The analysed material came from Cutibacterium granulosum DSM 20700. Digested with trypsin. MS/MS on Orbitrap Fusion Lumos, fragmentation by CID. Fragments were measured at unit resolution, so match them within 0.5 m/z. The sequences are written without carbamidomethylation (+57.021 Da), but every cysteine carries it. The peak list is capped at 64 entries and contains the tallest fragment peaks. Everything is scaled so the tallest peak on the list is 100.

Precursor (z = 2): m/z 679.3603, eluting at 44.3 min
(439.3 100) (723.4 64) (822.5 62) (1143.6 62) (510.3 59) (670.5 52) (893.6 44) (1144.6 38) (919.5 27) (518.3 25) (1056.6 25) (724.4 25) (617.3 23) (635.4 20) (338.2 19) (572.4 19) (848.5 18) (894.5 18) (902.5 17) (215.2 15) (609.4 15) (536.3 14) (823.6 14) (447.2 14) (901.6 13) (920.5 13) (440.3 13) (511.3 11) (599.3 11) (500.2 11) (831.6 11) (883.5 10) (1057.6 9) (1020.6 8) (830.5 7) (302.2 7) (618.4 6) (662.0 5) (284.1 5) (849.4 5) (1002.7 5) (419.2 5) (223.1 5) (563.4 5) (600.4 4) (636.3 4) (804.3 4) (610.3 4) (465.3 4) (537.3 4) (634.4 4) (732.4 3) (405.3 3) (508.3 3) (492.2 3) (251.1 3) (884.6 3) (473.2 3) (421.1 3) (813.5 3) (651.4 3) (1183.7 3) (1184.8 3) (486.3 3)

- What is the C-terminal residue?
  Arginine (R).

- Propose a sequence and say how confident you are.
  TLSYAVNVATYR (confidence 99%)

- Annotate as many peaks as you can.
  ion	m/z
y2	338.2
y3	439.3
y4	510.3
y5	609.4
y6	723.4
y7	822.5
y8	893.6
y9	1056.6
y10	1143.6
y10(2+)	572.4
b2	215.2
b3	302.2
b4	465.3
b5	536.3
b6	635.4
b8	848.5
b9	919.5
b10	1020.6
b11	1183.7
y4-18	492.2
b3-18	284.1
b4-18	447.2
b5-18	518.3
b6-18	617.3
b7-17	732.4
b8-18	830.5
b8-17	831.6
b9-18	901.6
b9-17	902.5
a5	508.3
prec-18(2+)	670.5
y3 13C	440.3
y4 13C	511.3
b5 13C	537.3
y5 13C	610.3
b6 13C	636.3
y6 13C	724.4
y7 13C	823.6
b8 13C	849.4
y8 13C	894.5
b9 13C	920.5
y9 13C	1057.6
y10 13C	1144.6
b11 13C	1184.8

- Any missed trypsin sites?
  Count: 0.

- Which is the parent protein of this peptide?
  Aminotransferase, class IV (H641_02828, U1FD50), residues 226 to 237 (shared; other genes: 1).

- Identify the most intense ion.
  The m/z 439.3 peak is y3, meaning the last 3 residues (TYR), charge 1+.